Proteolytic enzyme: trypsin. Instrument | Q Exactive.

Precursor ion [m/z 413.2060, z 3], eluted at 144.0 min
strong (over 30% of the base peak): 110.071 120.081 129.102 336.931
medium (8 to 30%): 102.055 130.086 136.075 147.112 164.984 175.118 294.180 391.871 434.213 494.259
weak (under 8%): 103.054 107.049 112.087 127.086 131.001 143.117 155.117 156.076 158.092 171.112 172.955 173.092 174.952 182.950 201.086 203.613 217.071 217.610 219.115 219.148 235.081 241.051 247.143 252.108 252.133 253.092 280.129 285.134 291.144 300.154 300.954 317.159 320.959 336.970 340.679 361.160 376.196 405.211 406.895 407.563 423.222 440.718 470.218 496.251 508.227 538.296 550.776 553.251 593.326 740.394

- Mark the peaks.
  [(102.055, "immonium E"), (110.071, "immonium H"), (120.081, "immonium F"), (129.102, "y1-H2O"), (130.086, "y1-NH3"), (143.117, "internal-VA-CO"), (147.112, "y1"), (171.112, "internal-VA"), (173.092, "internal-AE-CO"), (201.086, "internal-AE"), (219.115, "a2"), (219.148, "internal-FV-CO"), (247.143, "internal-FV"), (252.108, "internal-NH"), (285.134, "internal-HF"), (294.180, "y2"), (300.154, "internal-VAE"), (391.871, "precursor-CH4SO^3"), (405.211, "y3-H2O"), (423.222, "y3"), (434.213, "b4-CH4SO"), (494.259, "y4"), (496.251, "y8^2"), (593.326, "y5"), (740.394, "y6")]

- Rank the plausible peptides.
  1. M[Oxidation]VNHFVAEFK - 99%